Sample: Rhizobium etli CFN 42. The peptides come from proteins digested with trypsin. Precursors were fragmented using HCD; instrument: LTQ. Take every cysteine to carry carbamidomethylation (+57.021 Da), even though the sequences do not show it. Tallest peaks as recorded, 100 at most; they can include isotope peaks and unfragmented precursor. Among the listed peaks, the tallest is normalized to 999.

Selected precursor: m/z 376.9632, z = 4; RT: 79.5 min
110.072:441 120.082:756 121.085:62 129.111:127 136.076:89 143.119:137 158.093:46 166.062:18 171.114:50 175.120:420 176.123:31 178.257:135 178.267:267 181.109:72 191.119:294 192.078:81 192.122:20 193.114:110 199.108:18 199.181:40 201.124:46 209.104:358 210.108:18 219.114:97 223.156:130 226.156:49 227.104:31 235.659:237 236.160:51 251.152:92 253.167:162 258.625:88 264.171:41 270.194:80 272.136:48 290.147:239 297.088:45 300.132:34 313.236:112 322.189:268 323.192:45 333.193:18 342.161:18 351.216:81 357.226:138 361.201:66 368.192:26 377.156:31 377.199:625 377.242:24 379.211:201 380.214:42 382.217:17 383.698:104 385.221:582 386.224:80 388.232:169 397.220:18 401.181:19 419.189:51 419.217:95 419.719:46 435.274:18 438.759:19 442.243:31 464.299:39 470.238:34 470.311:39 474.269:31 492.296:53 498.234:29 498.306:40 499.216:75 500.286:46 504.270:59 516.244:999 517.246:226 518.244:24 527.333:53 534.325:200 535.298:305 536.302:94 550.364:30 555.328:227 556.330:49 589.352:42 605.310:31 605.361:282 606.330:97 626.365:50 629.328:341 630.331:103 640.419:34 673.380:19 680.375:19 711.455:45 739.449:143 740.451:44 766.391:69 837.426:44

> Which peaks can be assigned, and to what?
y1 +R at 175.120; y2 +D at 290.147; y3 +E at 419.189; y4 +P at 516.244; y4(2+) at 258.625; y5 +I at 629.328; y6 +H at 766.391; y6(2+) at 383.698; y7 +A at 837.426; y7(2+) at 419.217; y9(2+) +GL at 504.270; b2 +LR at 270.194; b3 +D at 385.221; b3(2+) at 193.114; b4 +L at 498.306; b5 +G at 555.328; b7 +LA at 739.449; b8(2+) +H at 438.759; y1-NH3 at 158.093; y2-H2O at 272.136; y3-H2O at 401.181; y4-H2O at 498.234; y4-NH3 at 499.216; b2-NH3 at 253.167; b3-NH3 at 368.192; a3 at 357.226; a4 at 470.311; a5 at 527.333; a7 at 711.455; internal LG-CO at 143.119; internal LG at 171.114; internal AH-CO at 181.109; internal PE-CO at 199.108; internal AH at 209.104; internal HI-CO at 223.156; internal PE at 227.104; internal HI at 251.152; internal LAH at 322.189; internal GLAH at 379.211; internal LAHI at 435.274; internal RDLG at 442.243; H immonium at 110.072; y1 13C at 176.123; internal AH 13C at 210.108; internal LAH 13C at 323.192; internal GLAH 13C at 380.214; b3 13C at 386.224; y7(2+) 13C at 419.719; y4 13C at 517.246; b5 13C at 556.330; y5 13C at 630.331; b7 13C at 740.451

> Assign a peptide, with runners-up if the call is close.
1. LRDLGLAHIPEDR (99%)

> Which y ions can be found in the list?
y1, y2, y3, y4, y5, y6, y7 and y9.

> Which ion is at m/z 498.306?
Peak at m/z 498.306, assigned b4: the first 4 residues (LRDL), charge 1+.